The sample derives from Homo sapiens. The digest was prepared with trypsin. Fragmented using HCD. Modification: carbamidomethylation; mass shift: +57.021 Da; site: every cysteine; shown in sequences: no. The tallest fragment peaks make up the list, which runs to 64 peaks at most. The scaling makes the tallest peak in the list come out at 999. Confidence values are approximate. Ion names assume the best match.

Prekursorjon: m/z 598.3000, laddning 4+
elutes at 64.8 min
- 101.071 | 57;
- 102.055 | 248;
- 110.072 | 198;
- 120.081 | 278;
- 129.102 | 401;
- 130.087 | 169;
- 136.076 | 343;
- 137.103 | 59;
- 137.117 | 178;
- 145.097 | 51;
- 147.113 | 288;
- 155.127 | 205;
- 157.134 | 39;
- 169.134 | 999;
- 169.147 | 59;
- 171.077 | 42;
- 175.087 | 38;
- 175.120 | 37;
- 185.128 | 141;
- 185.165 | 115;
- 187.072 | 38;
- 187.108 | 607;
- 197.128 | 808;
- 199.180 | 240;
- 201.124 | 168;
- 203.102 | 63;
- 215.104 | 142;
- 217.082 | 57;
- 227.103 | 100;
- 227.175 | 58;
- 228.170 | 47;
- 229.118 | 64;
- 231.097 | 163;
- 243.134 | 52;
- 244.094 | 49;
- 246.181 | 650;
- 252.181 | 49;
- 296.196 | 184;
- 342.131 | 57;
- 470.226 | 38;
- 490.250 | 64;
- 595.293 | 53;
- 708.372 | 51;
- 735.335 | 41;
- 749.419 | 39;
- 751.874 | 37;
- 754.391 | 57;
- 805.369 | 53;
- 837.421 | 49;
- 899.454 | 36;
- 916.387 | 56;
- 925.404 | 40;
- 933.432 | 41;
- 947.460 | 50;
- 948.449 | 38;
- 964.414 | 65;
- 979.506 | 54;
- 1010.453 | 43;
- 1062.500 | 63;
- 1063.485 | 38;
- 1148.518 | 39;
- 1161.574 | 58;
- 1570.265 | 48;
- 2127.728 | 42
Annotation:
- a2+, 169.134
- b2+, 197.128
- y2+, 246.181
- int VD-CO, 187.108
- y1-H2O+, 129.102
- Imm-Y, 136.076
- y1+, 147.113
- Imm-E, 102.055
- b3+, 296.196
- y1-NH3+, 130.087
- int VD, 215.104
- int PE, 227.103
- y4+, 490.250
- y9+, 1062.500
- y10+, 1161.574
- int PED, 342.131
- Imm-Q, 101.071
- y8+, 947.460
- y2-H2O+, 228.170
- int PEDK, 470.226
- b19-H2O++, 1063.485
- int DA, 187.072
Leading candidate: VPVPEDKYTAQVDAEEKEDVK isolated at M+1
Confidence: 90%
Modifications: none
Monoisotopic mass: 2388.1697 Da
Bond coverage: 8 of 20
Observed mass: 2389.171 Da (M+1 peak)